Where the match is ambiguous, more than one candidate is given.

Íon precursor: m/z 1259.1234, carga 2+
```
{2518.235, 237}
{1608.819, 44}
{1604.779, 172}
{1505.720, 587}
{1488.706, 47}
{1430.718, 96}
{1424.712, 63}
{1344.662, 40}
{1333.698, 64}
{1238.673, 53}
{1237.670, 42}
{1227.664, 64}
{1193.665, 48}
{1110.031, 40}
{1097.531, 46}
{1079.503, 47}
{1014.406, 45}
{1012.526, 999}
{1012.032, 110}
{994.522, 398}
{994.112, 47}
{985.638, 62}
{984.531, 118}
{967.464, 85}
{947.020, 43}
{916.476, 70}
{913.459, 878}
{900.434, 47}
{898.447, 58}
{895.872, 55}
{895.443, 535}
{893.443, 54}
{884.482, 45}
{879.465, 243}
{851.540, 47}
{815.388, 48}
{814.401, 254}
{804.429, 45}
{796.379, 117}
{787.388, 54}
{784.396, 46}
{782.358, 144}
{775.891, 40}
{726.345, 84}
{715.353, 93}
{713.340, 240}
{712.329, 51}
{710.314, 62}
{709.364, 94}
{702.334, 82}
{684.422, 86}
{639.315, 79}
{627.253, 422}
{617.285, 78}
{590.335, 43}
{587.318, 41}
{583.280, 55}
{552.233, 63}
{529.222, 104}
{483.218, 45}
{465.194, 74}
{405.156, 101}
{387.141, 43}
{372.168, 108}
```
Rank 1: GGGEVEALTVVPQGQQGLAVFTSESG
Assignment confidence: fairly high
Modified residues: none | Formula: C108H173N29O40 | Monoisotopic mass: 2516.2395 Da | Precursor mass error: -2.9 ppm | Matched intensity: 61% | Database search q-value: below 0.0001 | Taxon: Homo sapiens
Fragment matches: 1012.526 -> b11; 913.459 -> b10; 1505.720 -> y15; 895.443 -> b10-H2O; 627.253 -> y6; 994.522 -> b11-H2O; 814.401 -> b9; 713.340 -> b8; 1604.779 -> y16; 984.531 -> a11; 796.379 -> b9-H2O; 529.222 -> b6; 405.156 -> int TSES; 967.464 -> y10; 465.194 -> int FTSE; 1488.706 -> y15-NH3

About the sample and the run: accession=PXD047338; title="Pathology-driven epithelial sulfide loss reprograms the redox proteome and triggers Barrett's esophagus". The origin of the sample is Homo sapiens. Sample details: material: esophageal biopsy. Digestion was done with trypsin. Spectrometer: timsTOF Pro 2.